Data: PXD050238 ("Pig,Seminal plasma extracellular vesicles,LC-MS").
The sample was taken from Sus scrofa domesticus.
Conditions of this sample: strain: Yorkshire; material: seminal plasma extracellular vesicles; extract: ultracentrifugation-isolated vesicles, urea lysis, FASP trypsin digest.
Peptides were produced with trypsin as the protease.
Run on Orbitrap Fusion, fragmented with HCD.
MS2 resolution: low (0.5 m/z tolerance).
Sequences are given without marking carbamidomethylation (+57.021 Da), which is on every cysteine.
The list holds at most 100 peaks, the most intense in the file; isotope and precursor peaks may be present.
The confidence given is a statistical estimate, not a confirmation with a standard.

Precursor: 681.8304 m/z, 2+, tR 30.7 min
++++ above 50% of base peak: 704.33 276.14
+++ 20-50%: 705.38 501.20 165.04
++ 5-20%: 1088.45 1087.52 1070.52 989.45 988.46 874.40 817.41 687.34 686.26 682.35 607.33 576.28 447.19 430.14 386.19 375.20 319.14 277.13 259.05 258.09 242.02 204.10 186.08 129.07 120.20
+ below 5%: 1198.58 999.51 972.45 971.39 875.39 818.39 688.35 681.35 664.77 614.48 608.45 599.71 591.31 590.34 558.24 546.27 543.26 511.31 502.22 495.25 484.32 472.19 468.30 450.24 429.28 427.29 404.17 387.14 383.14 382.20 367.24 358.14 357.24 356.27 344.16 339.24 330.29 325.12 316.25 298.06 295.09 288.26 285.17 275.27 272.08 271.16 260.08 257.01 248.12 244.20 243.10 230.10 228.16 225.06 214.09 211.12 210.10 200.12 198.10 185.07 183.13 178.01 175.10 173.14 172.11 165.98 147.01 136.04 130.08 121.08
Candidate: FQVNGLPCQDGK, probability 99%
Monoisotopic mass: 1361.6398 Da; Mass error: +4.7 ppm; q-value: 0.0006; Source protein: ADAM metallopeptidase domain 28 (ADAM28, A0A0B8S0C4); Position in protein: 492-503; Organism: Sus scrofa; Order not shown by the fragments: F1-Q2
Peak labels:
- 704.33: y6
- 276.14: b2
- 705.38: y6 13C
- 259.05: b2-NH3
- 874.40: y8
- 988.46: y9
- 1087.52: y10
- 447.19: y4
- 129.07: y1-H2O
- 686.26: y6-H2O
- 258.09: b2-H2O
- 204.10: y2
- 375.20: b3
- 817.41: y7
- 319.14: y3
- 430.14: y4-NH3
- 607.33: y5
- 186.08: y2-H2O
- 1070.52: y10-NH3
- 971.39: y9-NH3
- 875.39: y8 13C
- 248.12: a2
- 147.01: y1
- 972.45: y9-NH3 13C
- 472.19: b4-NH3
- 818.39: y7 13C